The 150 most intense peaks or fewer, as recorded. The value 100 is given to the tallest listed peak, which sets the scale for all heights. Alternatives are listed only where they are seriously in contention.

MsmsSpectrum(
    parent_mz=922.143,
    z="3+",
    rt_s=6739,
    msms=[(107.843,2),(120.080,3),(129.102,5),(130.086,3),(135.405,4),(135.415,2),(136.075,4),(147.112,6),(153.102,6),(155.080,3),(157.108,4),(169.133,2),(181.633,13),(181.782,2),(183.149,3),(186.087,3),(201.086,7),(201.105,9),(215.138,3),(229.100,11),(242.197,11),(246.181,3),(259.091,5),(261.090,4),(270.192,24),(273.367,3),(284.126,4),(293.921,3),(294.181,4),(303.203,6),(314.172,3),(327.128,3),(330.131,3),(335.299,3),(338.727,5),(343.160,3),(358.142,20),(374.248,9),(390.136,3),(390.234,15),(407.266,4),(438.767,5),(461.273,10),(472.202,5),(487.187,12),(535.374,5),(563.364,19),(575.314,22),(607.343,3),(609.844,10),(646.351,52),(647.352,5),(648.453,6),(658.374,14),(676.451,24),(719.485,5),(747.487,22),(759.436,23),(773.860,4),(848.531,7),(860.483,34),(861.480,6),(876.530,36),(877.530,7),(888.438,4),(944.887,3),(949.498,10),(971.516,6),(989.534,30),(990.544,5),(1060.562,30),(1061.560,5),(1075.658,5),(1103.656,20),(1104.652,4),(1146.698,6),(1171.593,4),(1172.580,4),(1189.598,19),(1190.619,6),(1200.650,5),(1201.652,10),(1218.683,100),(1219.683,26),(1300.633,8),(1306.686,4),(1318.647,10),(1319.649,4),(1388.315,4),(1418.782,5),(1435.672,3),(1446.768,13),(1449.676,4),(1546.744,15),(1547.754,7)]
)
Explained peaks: 147.112 [y1], 246.181 [y2], 303.203 [y3], 390.234 [y4], 461.273 [y5], 575.314 [y6], 646.351 [y7], 759.436 [y8], 860.483 [y9], 989.534 [y10], 1060.562 [y11], 1189.598 [y12], 1318.647 [y13], 1449.676 [y14], 1546.744 [y15], 270.192 [b2], 563.364 [b5], 676.451 [b6], 338.727 [b6²⁺], 747.487 [b7], 374.248 [b7²⁺], 876.530 [b8], 438.767 [b8²⁺], 1103.656 [b10], 1218.683 [b11], 609.844 [b11²⁺], 658.374 [b12²⁺], 1446.768 [b13], 129.102 [y1-H2O], 130.086 [y1-NH3], 971.516 [y10-H2O], 1171.593 [y12-H2O], 1172.580 [y12-NH3], 1300.633 [y13-H2O], 1201.652 [b11-NH3], 242.197 [a2], 535.374 [a5], 648.453 [a6], 848.531 [a8], 1075.658 [a10], 1418.782 [a13], 186.087 [internal AN], 201.086 [internal AE], 201.105 [internal PM-CO], 215.138 [internal TI], 229.100 [internal PM], 259.091 [internal EE], 261.090 [internal ME], 294.181 [internal PPV], 314.172 [internal LAE], 327.128 [internal NDP], 330.131 [internal EEA], 343.160 [internal LND], 358.142 [internal PME], 390.136 [internal MEE], 407.266 [internal IPPV], 472.202 [internal ELND], 487.187 [internal PMEE], 607.343 [internal PPVLAE], 647.352 [y7+i], 861.480 [y9+i], 877.530 [b8+i], 990.544 [y10+i], 1061.560 [y11+i], 1104.652 [b10+i], 1219.683 [b11+i], 1319.649 [y13+i], 1547.754 [y15+i]
Peptide: RIPPVLAELNDPMEEAETIANASGVK [almost certain]
Modifications: none | Formula: C119H198N32O41S | Calculated monoisotopic mass: 2763.4113 Da | Explained intensity: 88% | Cleavages seen: 21 of 25 | Precursor neutral mass: 2763.407 Da | Peptide ends: one end was not made by the enzyme | Order taken from the database: R1-I2, P3-V5, L9-N10

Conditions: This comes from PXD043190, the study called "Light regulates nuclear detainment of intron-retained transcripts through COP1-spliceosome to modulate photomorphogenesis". The sample material stems from Arabidopsis thaliana. The sample: genotype: DCS2 overexpression (YFP tag); treatment: immunoprecipitation bait DCS2 (YFP tag). Enzyme: trypsin. Which instrument and fragmentation? Orbitrap Fusion and HCD.